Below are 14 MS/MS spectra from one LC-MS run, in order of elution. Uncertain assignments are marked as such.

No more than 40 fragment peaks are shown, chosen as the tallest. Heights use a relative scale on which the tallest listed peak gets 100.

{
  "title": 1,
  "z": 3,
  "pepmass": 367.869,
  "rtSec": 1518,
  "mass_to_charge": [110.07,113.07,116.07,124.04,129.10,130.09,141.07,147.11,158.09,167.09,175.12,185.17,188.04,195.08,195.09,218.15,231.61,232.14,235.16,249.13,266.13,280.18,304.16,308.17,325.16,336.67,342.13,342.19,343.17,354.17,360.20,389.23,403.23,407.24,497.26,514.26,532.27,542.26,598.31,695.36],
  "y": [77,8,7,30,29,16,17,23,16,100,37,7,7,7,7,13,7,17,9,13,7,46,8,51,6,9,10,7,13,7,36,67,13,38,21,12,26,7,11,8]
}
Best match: H[+57.0215]IVPTHQGR 0.80; or [+57.0215]-HIVPTHQGR 0.05
The doubt is over which residue is modified.
Source protein: Tyrosine phenol-lyase (tpl, Q8RHM6)
Fragment ions, assuming the first: 110.07 (immonium H); 158.09 (y1-NH3); 167.09 (a1); 175.12 (y1); 232.14 (y2); 249.13 (y4 2+); 266.13 (internal HQ); 280.18 (a2); 308.17 (b2); 342.19 (y3-H2O); 343.17 (y3-NH3); 360.20 (y3); 389.23 (b3-H2O); 407.24 (b3); 497.26 (y4); 598.31 (y5); 695.36 (y6)

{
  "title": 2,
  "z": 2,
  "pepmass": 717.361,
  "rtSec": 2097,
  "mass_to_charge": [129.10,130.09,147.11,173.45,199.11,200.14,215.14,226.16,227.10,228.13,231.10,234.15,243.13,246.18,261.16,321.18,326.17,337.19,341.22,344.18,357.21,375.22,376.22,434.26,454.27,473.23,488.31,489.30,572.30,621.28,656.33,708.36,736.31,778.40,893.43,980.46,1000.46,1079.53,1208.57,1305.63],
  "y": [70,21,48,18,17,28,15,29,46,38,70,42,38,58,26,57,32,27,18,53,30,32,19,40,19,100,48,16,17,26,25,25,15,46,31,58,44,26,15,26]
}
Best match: KPEVSN[+0.9840]GATDISSK 0.99
Explained intensity: 53%
Source protein: Autotransporter beta-domain protein (HMPREF0397_0697, D5RBW2)
Fragment ions: 129.10 (y1-H2O); 130.09 (y1-NH3); 147.11 (y1); 199.11 (internal PE-CO); 226.16 (b2); 227.10 (internal PE); 234.15 (y2); 321.18 (y3); 326.17 (internal PEV); 337.19 (b3-H2O); 434.26 (y4); 454.27 (b4); 656.33 (b6); 708.36 (parent-H2O 2+); 778.40 (y8); 893.43 (y9); 980.46 (y10); 1000.46 (b10); 1079.53 (y11); 1208.57 (y12); 1305.63 (y13)

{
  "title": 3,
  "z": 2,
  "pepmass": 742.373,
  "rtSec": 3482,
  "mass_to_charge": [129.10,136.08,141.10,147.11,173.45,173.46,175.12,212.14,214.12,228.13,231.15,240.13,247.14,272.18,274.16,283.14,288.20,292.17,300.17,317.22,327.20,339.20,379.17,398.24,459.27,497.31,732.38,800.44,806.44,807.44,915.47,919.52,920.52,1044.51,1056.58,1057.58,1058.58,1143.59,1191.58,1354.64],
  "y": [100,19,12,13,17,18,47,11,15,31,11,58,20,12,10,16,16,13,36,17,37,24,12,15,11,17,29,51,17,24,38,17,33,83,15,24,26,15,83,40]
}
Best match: KYFEDNNLNAVR as its M+1 isotope 0.99
Explained intensity: 37%
Source protein: DNA polymerase III PolC-type (polC, D5RFY0)
Fragment ions: 136.08 (immonium Y); 175.12 (y1); 274.16 (b2-H2O); 292.17 (b2); 398.24 (internal LNAV); 459.27 (y4); 800.44 (y7); 915.47 (y8); 1044.51 (y9); 1191.58 (y10); 1354.64 (y11)

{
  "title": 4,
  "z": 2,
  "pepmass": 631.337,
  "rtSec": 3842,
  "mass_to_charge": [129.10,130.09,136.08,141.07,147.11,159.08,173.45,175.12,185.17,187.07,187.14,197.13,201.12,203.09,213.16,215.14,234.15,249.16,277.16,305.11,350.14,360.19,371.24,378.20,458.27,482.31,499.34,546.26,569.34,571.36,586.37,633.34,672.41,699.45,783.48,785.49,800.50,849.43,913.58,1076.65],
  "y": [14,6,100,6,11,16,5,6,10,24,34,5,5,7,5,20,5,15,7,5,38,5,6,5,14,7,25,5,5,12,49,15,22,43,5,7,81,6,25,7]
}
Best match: TLVNSHLDFSK as its M+1 isotope 0.50
Fragment ions: 129.10 (y1-H2O); 130.09 (y1-NH3); 147.11 (y1); 187.14 (a2); 197.13 (b2-H2O); 215.14 (b2); 234.15 (y2)

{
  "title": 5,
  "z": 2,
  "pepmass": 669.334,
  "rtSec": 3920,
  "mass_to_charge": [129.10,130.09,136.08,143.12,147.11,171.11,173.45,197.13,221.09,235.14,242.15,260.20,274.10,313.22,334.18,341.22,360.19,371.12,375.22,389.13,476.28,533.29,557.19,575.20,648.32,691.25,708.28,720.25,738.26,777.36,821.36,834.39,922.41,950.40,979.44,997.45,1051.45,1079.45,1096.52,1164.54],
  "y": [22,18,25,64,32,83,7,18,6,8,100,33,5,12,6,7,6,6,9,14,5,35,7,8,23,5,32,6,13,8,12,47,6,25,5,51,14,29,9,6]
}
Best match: GLAVYGEN[+0.9840]GTDIK 0.99
Explained intensity: 75%
Source protein: Autotransporter beta-domain protein (HMPREF0397_0697, D5RBW2)
Fragment ions: 129.10 (y1-H2O); 130.09 (y1-NH3); 136.08 (immonium Y); 143.12 (a2); 147.11 (y1); 171.11 (b2); 221.09 (internal YG); 242.15 (b3); 260.20 (y2); 274.10 (internal N[+0.9840]GT); 313.22 (a4); 334.18 (internal AVY); 341.22 (b4); 375.22 (y3); 389.13 (internal N[+0.9840]GTD); 476.28 (y4); 533.29 (y5); 648.32 (y6); 777.36 (y7); 834.39 (y8); 979.44 (y9-H2O); 997.45 (y9); 1096.52 (y10)

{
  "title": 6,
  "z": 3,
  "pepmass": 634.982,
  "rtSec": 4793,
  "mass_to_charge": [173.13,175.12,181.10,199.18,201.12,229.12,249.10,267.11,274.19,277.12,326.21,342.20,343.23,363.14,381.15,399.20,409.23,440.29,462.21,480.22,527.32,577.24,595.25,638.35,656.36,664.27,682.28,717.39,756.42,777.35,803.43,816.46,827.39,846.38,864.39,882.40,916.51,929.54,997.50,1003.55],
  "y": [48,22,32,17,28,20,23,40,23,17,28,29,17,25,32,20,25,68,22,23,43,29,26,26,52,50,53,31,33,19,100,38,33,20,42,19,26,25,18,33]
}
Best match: QEPLSVSYGLGIEEHDK as its M+2 isotope 0.60
Fragment ions: 399.20 (y3); 827.39 (y7); 997.50 (y9)

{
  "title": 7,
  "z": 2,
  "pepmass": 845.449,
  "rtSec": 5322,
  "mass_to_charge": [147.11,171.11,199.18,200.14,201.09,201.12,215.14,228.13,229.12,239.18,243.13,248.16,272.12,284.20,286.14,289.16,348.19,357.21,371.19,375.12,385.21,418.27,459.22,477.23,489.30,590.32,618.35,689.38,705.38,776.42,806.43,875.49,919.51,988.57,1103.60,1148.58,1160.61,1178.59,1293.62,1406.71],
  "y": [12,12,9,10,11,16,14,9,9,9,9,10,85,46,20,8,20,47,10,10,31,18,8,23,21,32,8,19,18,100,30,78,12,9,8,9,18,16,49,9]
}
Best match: LGIIN[+0.9840]GSDITSEAGLTK 0.90
Explained intensity: 34%
Source protein: asparaginase (ansB, D5RBI8)
Fragment ions: 147.11 (y1); 171.11 (b2); 248.16 (y2); 284.20 (b3); 286.14 (internal IN[+0.9840]G); 371.19 (internal EAGL); 375.12 (internal N[+0.9840]GSD); 418.27 (y4); 489.30 (y5); 618.35 (y6); 705.38 (y7); 806.43 (y8); 919.51 (y9); 1178.59 (y12); 1293.62 (y13); 1406.71 (y14)

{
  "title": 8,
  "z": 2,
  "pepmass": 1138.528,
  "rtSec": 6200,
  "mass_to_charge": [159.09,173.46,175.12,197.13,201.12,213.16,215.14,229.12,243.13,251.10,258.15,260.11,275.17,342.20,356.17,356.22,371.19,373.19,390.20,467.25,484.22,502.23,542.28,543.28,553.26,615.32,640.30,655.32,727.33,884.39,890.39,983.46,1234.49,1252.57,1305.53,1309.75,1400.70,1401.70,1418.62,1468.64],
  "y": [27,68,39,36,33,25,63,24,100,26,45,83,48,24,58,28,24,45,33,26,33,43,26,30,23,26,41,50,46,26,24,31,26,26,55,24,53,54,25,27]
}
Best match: ELMQIELIANDDYSSYDQK as its M+1 isotope 0.99
Explained intensity: 58%
Source protein: Phophatidylinositol-4-phosphate 5-kinase (HMPREF0397_0610, D5RBM5)
Fragment ions: 215.14 (a2); 243.13 (b2); 251.10 (internal YS); 258.15 (y2-NH3); 260.11 (internal MQ); 275.17 (y2); 356.17 (b3-H2O); 356.22 (internal IEL); 371.19 (internal QIE); 373.19 (internal LMQ); 390.20 (y3); 484.22 (b4-H2O); 502.23 (b4); 553.26 (y4); 615.32 (b5); 640.30 (y5); 727.33 (y6); 890.39 (y7); 1234.49 (y10); 1305.53 (y11); 1418.62 (y12)

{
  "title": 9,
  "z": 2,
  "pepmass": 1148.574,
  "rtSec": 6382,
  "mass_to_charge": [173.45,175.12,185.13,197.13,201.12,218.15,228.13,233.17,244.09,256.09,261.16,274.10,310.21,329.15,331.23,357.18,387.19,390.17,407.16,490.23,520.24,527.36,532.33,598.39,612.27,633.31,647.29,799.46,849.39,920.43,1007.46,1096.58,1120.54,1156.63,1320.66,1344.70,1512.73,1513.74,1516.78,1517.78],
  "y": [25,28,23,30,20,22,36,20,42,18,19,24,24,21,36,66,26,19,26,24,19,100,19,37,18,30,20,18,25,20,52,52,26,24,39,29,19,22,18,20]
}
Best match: LNEYLENVSLISATDDLEEK as its M+1 isotope 0.90
Explained intensity: 31%
Source protein: DNA 3'-5' helicase (pcrA, D5RAK1)
Fragment ions: 228.13 (b2); 357.18 (b3); 387.19 (y3-H2O); 407.16 (internal NEY); 520.24 (b4); 633.31 (y5); 849.39 (y7); 920.43 (y8); 1007.46 (y9); 1120.54 (y10); 1320.66 (y12)

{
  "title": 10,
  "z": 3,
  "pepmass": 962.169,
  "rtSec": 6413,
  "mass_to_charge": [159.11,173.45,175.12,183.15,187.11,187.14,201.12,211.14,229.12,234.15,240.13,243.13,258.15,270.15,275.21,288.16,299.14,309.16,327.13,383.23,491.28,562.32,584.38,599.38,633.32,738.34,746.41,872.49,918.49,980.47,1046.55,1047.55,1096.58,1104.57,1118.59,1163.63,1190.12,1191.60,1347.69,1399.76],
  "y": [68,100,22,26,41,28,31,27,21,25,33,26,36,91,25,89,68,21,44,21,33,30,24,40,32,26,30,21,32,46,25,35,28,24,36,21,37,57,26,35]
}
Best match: YYIEKPIVQGGMGVGVSWDQLAGTVSK as its M+2 isotope 0.90
Explained intensity: 40%
Source protein: Oxidoreductase, 2-nitropropane dioxygenase family protein (HMPREF0397_0307, D5RAS2)
Fragment ions: 234.15 (y2); 240.13 (internal GTV-H2O); 258.15 (internal GTV); 270.15 (internal TVS-H2O); 288.16 (internal TVS); 299.14 (a2); 327.13 (b2); 491.28 (y5); 562.32 (y6); 918.49 (y9); 1104.57 (y10); 1191.60 (y11); 1347.69 (y13)

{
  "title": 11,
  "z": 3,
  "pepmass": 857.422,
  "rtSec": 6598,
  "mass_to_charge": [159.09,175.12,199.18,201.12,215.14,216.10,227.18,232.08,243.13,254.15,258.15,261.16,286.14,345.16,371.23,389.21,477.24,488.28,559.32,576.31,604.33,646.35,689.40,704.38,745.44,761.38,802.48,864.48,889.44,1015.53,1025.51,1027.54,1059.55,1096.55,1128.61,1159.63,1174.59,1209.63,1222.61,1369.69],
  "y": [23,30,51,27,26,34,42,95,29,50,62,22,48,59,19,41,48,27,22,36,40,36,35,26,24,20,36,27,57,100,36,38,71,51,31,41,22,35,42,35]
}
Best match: N[+0.9840]GLLSVGDDSNKDQVYFLSQIEK 0.55
Fragment ions: 258.15 (a3); 286.14 (b3); 371.23 (y3-H2O); 604.33 (y5); 864.48 (y7); 1027.54 (y8); 1369.69 (y11)

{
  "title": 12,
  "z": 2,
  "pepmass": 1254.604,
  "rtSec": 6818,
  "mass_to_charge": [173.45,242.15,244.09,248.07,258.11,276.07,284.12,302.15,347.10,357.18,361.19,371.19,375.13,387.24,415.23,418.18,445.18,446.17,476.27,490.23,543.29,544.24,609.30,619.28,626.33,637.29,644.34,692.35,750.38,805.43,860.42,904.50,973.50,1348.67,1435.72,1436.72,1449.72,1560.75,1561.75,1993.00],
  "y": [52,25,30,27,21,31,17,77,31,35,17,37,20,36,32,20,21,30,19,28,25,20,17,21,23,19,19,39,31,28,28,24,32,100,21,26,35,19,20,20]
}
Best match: AN[+0.9840]C[+57.0215]VAPGFIQTPMTDVLSEDTIK 0.90
Explained intensity: 49%
Source protein: 3-oxoacyl-[acyl-carrier-protein] reductase (fabG, D5RE93)
Fragment ions: 302.15 (internal PGF); 347.10 (b3); 375.13 (internal N[+0.9840]C[+57.0215]V); 415.23 (internal PGFI); 418.18 (a4); 445.18 (internal PMTD); 446.17 (b4); 476.27 (y4); 543.29 (internal PGFIQ); 544.24 (internal PMTDV); 644.34 (internal PGFIQT); 692.35 (y6); 805.43 (y7); 904.50 (y8); 1348.67 (y12); 1449.72 (y13); 1560.75 (y14-NH3); 1561.75 (y14-NH3 13C)

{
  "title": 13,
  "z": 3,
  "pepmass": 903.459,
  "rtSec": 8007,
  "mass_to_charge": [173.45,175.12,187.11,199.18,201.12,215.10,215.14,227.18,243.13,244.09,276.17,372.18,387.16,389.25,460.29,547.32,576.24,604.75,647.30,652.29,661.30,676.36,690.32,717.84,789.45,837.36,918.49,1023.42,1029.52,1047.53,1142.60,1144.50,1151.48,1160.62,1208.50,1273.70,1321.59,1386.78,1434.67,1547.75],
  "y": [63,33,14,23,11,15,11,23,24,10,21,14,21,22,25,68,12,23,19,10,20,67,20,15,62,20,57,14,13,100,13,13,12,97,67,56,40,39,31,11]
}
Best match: DRDGFVM[+15.9949]GEGAGILILEELESALTR as its M+1 isotope 0.99
Explained intensity: 90%
Source protein: 3-oxoacyl-[acyl-carrier-protein] synthase 2 (fabF, D5RC74)
Fragment ions: 175.12 (y1); 199.18 (internal IL-CO); 215.14 (internal LT); 227.18 (internal IL); 243.13 (internal LE); 244.09 (internal GEG); 276.17 (y2); 372.18 (internal LEE); 387.16 (b3); 389.25 (y3); 460.29 (y4); 547.32 (y5); 576.24 (b11 2+); 604.75 (b12 2+); 652.29 (b13-H2O 2+); 661.30 (b13 2+); 676.36 (y6); 690.32 (b6); 717.84 (b14 2+); 789.45 (y7); 837.36 (b7); 918.49 (y8); 1023.42 (b9); 1029.52 (y9-H2O); 1047.53 (y9); 1142.60 (y10-H2O); 1144.50 (b12-CH4SO); 1151.48 (b11); 1160.62 (y10); 1208.50 (b12); 1273.70 (y11); 1321.59 (b13); 1386.78 (y12); 1434.67 (b14); 1547.75 (b15)

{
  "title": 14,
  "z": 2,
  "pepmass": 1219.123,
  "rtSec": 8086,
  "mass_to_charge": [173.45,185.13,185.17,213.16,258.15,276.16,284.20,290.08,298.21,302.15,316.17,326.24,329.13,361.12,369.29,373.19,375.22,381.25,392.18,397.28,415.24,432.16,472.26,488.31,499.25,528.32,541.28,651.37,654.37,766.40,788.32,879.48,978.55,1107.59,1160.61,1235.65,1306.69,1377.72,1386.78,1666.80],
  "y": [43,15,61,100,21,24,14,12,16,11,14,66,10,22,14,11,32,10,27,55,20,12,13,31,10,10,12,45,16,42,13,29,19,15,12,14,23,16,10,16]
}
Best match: VIIAMGSVC[+57.0215]EAAQEVIDYLVEK 0.90
Explained intensity: 81%
Fragment ions: 185.13 (internal IA); 185.17 (a2); 213.16 (b2); 258.15 (y2-H2O); 276.16 (y2); 290.08 (internal C[+57.0215]E); 298.21 (internal IIA); 316.17 (internal IAM); 326.24 (b3); 361.12 (internal C[+57.0215]EA); 369.29 (a4); 373.19 (internal IAMG); 375.22 (y3); 392.18 (internal IDY); 397.28 (b4); 432.16 (internal C[+57.0215]EAA); 488.31 (y4); 528.32 (b5); 651.37 (y5); 654.37 (b7-H2O); 766.40 (y6); 879.48 (y7); 978.55 (y8); 1107.59 (y9); 1235.65 (y10); 1306.69 (y11); 1377.72 (y12); 1666.80 (y14)

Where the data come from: Biological source: Fusobacterium nucleatum subsp. nucleatum ATCC 23726. Conditions of this sample: strain: ATCC 23726; material: cells; genome: NZ_CP028109.1. Protein cleavage by trypsin. Instrument = Orbitrap Fusion; fragmentation = HCD.